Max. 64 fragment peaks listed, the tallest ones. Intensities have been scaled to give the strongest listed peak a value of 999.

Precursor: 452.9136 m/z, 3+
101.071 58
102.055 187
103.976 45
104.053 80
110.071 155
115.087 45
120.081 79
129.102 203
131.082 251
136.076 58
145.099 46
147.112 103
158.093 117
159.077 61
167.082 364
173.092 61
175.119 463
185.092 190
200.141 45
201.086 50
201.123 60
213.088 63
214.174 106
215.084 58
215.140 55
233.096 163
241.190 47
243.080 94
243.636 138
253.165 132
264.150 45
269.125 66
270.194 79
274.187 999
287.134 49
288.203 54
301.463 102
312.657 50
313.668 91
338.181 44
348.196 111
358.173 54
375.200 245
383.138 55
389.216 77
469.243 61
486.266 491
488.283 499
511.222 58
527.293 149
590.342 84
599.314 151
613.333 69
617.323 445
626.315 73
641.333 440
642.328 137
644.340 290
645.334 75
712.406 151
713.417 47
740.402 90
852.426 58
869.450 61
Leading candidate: LRQENVELAER (prob. 99%)
PTMs: none
Elemental formula: C56H97N19O20
Calculated mass: 1355.7157 Da
Mass error: +2.4 ppm
Matched intensity: 39%
Source protein: Taxilin alpha (TXLNA, A0A0B8RT16)
Ion assignments: 488.283 y(4), 175.119 y(1), 617.323 y(5), 641.333 b(5), 375.200 y(3), 102.055 immonium E, 599.314 y(5)-H2O, 712.406 a(6), 527.293 b(4), 253.165 b(2)-NH3, 158.093 y(1)-NH3, 740.402 b(6), 270.194 b(2), 869.450 b(7), 852.426 b(7)-NH3, 101.071 immonium Q, 358.173 y(3)-NH3, 312.657 b(5)-NH3(2+), 287.134 y(2)-NH3, 264.150 b(4)(2+)

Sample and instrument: Sample organism: Sus scrofa domesticus. Protein cleavage by trypsin. Instrument and fragmentation method: Q Exactive HF, HCD.